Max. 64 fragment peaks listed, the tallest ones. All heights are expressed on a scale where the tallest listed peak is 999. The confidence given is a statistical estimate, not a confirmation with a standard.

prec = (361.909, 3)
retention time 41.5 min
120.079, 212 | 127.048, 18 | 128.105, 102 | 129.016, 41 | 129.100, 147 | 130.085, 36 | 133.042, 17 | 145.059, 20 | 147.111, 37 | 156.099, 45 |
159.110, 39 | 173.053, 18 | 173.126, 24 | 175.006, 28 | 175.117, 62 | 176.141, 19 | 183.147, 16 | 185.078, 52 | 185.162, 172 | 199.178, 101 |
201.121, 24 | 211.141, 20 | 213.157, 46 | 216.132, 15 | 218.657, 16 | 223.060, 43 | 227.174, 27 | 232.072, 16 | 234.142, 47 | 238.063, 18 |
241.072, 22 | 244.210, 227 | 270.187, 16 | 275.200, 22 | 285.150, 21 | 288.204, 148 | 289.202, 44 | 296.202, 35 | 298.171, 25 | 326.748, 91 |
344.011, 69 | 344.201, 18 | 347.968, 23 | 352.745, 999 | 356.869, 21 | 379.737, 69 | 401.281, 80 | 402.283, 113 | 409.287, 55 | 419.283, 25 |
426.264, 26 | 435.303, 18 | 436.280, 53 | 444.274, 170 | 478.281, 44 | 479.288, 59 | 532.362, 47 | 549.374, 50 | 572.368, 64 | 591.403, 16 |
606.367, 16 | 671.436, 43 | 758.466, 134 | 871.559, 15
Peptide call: VLLSVKPLSK
Confidence: 99%
Competing matches: none in contention
Mods: none
Molecular formula: C51H94N12O13
Bonds covered: 7 of 9
Measured neutral mass: 1082.705 Da
Explained peaks: 129.10 y1-H2O | 130.09 y1-NH3 | 147.11 y1 | 185.16 a2 | 213.16 b2 | 216.13 y2-H2O | 234.14 y2 | 298.17 PLS internal | 379.74 y7^2 | 426.26 y4-H2O | 436.28 y8^2 | 444.27 y4 | 572.37 y5 | 671.44 y6 | 758.47 y7

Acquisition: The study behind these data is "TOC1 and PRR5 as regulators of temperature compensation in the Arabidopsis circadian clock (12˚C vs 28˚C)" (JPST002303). Origin (species): Arabidopsis thaliana. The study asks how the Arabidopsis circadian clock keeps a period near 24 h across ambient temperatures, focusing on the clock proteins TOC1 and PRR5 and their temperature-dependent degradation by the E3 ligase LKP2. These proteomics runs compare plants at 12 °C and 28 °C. Digestion: trypsin. The peptide ions were fragmented by HCD; the mass spectrometer was Orbitrap Exploris 480.